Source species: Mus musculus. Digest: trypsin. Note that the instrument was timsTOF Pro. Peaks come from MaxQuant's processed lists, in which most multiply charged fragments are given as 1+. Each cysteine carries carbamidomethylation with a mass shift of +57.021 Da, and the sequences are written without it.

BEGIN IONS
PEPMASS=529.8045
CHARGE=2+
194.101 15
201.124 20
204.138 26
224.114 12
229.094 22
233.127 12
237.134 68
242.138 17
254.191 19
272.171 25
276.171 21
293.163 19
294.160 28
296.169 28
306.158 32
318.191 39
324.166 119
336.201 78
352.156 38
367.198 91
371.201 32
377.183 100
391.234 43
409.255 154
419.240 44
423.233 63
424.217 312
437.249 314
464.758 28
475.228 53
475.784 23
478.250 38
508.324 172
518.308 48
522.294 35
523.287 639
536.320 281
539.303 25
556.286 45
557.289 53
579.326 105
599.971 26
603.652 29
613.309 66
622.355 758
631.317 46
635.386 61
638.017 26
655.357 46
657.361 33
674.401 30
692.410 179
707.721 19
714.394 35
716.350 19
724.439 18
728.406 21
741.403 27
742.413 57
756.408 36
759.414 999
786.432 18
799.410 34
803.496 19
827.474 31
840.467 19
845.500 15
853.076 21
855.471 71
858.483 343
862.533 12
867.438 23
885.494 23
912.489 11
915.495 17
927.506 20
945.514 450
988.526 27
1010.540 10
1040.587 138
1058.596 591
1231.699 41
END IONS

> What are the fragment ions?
[(367.198, "y3 +YGK"), (424.217, "y4 +G"), (523.287, "y5 +V"), (622.355, "y6 +V"), (759.414, "y7 +H"), (858.483, "y8 +V"), (945.514, "y9 +S"), (201.124, "b2 +LS"), (437.249, "b4 +VH"), (536.320, "b5 +V"), (635.386, "b6 +V"), (692.410, "b7 +G"), (855.471, "b8 +Y"), (912.489, "b9 +G"), (927.506, "y9-H2O"), (419.240, "b4-H2O"), (518.308, "b5-H2O"), (674.401, "b7-H2O"), (409.255, "a4"), (508.324, "a5"), (827.474, "a8"), (1058.596, "prec"), (237.134, "int VH"), (306.158, "int SVH-H2O"), (324.166, "int SVH"), (336.201, "int VHV"), (377.183, "int VGYG"), (423.233, "int SVHV")]

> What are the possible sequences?
LSVHVVGYGK (very strong, 99%)

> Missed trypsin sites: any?
No site was missed.

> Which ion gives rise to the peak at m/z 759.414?
The ion observed at m/z 759.414 is y7. It represents the last 7 residues (HVVGYGK), charge 1+.

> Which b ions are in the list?
b2, b4, b5, b6, b7, b8 and b9.

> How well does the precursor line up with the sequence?
Calc. m/z 529.8033, error +2.3 ppm.